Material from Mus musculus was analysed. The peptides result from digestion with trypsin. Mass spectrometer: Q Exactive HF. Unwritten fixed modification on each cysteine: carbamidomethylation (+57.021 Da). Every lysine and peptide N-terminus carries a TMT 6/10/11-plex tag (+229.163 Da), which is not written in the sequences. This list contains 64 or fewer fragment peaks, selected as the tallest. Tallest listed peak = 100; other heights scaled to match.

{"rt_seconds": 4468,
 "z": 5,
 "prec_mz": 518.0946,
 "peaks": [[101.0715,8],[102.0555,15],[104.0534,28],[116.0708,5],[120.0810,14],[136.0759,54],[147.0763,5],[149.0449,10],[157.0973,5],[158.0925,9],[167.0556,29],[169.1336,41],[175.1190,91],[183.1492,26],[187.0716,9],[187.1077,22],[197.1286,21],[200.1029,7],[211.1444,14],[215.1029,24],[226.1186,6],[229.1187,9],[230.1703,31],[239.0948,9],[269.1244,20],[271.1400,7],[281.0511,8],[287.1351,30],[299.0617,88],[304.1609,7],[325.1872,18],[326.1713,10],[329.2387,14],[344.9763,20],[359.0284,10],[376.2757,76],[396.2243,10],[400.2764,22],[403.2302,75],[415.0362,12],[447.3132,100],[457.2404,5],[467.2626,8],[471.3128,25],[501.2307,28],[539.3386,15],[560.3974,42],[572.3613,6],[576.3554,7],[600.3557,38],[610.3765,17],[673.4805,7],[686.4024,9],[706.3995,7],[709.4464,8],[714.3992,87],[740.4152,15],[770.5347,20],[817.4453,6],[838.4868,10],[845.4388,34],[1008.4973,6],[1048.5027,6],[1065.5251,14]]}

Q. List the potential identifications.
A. VAAENMYGVGEPVQAAPIIAK (high)

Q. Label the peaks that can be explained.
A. 447.31 = y2; 714.40 = b5; 376.28 = y1; 136.08 = immonium Y; 560.40 = y3; 169.13 = PV-CO internal; 600.36 = b4; 845.44 = b6; 230.17 = cleaved tag; 104.05 = immonium M; 183.15 = PI-CO internal; 471.31 = b3; 400.28 = b2; 197.13 = PV internal; 770.53 = y5; 325.19 = PVQ internal; 102.06 = immonium E; 211.14 = PI internal; 1065.53 = b8; 329.24 = b1; 396.22 = PVQA internal; 326.17 = EPV internal; 686.40 = a5; 187.07 = GE internal; 101.07 = immonium Q; 467.26 = PVQAA internal; 200.10 = QA internal; 673.48 = y4; 271.14 = QAA internal; 1008.50 = b7; 1048.50 = b8-NH3; 817.45 = a6; 572.36 = a4; 157.10 = GV internal

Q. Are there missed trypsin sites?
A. No, none.

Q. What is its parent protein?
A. Titin (Ttn, A2ASS6), residues 15646 to 15666.